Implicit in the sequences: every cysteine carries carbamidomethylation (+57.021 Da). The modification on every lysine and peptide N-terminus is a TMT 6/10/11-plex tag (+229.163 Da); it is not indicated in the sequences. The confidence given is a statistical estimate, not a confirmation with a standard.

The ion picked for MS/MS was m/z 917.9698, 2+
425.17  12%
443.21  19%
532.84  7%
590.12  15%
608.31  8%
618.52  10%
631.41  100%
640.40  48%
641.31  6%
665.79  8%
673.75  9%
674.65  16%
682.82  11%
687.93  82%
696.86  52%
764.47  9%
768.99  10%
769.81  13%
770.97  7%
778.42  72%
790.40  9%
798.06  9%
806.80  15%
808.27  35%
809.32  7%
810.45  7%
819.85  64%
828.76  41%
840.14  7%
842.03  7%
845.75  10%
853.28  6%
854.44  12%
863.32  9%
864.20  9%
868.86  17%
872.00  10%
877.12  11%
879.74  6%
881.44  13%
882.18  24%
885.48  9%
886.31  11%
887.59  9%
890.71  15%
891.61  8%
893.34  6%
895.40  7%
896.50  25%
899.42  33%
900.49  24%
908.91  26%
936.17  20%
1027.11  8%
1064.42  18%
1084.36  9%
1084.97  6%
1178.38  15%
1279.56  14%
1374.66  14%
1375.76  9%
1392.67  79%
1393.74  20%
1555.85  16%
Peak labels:
443.21	y3
899.42	y7
1027.11	y8
608.31	b3
808.27	b5
1064.42	b7
532.84	b7++
1178.38	b8
1279.56	b9
640.40	b9++
1392.67	b10
696.86	b10++
1555.85	b11
778.42	b11++
828.76	b12++
882.18	y7-NH3
790.40	b5-H2O
1374.66	b10-H2O
908.91	parent-H2O++
809.32	b5 isotope
900.49	y7 isotope
1375.76	b10-H2O isotope
1393.74	b10 isotope
Best match: HLQTVQQNTIYTC, probability 0.99
Mods: only the fixed ones; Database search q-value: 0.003; Protein: Kynurenine--oxoglutarate transaminase 3 (KYAT3, Q6YP21); Residues: 301-313; Species: Homo sapiens; Precursor neutral mass: 1833.925 Da; Order taken from the database: H1-Q3, T4-V5

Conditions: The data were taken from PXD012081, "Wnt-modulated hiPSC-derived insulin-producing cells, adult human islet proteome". The analysed material came from Homo sapiens. Digestion protease: trypsin. MS2 spectra: CID, acquired on Orbitrap Fusion. Low-resolution MS/MS; allow 0.5 m/z on fragment masses.